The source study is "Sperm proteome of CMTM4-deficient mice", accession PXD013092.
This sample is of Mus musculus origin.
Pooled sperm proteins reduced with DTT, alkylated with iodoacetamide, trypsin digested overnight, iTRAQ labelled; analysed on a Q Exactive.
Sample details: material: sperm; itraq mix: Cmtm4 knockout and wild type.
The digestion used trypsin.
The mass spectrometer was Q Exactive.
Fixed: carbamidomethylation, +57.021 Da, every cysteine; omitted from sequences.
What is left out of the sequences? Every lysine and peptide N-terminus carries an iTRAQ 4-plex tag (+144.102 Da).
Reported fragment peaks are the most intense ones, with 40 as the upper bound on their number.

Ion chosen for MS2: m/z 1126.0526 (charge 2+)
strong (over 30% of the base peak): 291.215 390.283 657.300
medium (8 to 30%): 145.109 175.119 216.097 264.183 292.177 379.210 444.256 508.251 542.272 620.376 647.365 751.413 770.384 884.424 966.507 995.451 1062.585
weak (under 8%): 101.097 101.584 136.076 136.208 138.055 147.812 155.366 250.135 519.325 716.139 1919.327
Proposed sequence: FSYDLNQCISQMTEVK (confidence 99%)
Modifications: only the fixed ones
Elemental formula: C92[13C]6H155N23[15N]2O31S2
Monoisotopic mass: 2250.0904 Da
Precursor mass error: +0.1 ppm
Neutral mass: 2250.091 Da
Annotated peaks: 136.076 (imm(Y)) | 145.109 (cleaved tag) | 216.097 (int SQ) | 264.183 (a1+) | 291.215 (y1+) | 292.177 (b1+) | 379.210 (b2+) | 390.283 (y2+) | 519.325 (y3+) | 542.272 (b3+) | 620.376 (y4+) | 657.300 (b4+) | 751.413 (y5+) | 770.384 (b5+) | 884.424 (b6+) | 966.507 (y7+) | 995.451 (b7-NH3+)